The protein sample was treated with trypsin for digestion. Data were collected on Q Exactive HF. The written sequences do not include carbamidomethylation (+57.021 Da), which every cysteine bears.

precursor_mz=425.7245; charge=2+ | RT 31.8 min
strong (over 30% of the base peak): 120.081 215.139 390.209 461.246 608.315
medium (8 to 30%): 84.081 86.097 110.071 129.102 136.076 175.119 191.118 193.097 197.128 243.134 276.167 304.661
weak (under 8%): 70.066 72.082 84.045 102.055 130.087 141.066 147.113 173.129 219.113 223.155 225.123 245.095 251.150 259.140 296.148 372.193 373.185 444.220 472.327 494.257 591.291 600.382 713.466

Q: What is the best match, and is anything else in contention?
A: ELFANTR (confidence 0.99)

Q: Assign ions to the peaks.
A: [(84.05, "E-H2O immonium"), (86.10, "L/I immonium"), (102.06, "a1"), (120.08, "F immonium"), (175.12, "y1"), (191.12, "internal FA-CO"), (215.14, "a2"), (219.11, "internal FA"), (225.12, "b2-H2O"), (243.13, "b2"), (259.14, "y2-NH3"), (276.17, "y2"), (296.15, "y5-NH3^2"), (304.66, "y5^2"), (372.19, "b3-H2O"), (373.19, "y3-NH3"), (444.22, "y4-NH3"), (591.29, "y5-NH3"), (608.32, "y5")]